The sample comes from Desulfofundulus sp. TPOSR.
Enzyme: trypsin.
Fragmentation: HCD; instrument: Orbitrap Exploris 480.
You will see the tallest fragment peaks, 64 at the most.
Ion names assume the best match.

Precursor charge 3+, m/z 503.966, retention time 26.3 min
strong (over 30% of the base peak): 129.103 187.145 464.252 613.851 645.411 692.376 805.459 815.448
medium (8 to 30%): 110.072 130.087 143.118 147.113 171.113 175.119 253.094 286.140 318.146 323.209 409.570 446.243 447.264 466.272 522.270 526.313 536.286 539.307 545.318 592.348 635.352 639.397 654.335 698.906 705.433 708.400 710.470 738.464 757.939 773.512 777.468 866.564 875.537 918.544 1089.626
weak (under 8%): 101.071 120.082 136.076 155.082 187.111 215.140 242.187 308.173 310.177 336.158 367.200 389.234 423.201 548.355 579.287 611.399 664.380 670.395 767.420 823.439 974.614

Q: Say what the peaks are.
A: [(147.11, "y1"), (310.18, "y2"), (367.20, "y3"), (464.25, "y4"), (592.35, "y5"), (705.43, "y6"), (875.54, "y8"), (974.61, "y9"), (1089.63, "y10"), (545.32, "y10²⁺"), (613.85, "y11²⁺"), (409.57, "y11³⁺"), (670.40, "y12²⁺"), (447.26, "y12³⁺"), (698.91, "y13²⁺"), (466.27, "y13³⁺"), (171.11, "b2"), (536.29, "b5"), (635.35, "b6"), (692.38, "b7"), (805.46, "b8"), (918.54, "b9"), (129.10, "y1-H2O"), (130.09, "y1-NH3"), (446.24, "y4-H2O"), (143.12, "a2"), (664.38, "a7"), (777.47, "a8"), (155.08, "int PG"), (242.19, "int LK"), (253.09, "int HD"), (308.17, "int GLH"), (318.15, "int PGY"), (423.20, "int GLHD"), (110.07, "immonium H"), (136.08, "immonium Y")]

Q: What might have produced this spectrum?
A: LGLHDVGLLKPGYK
Probability correct: 0.99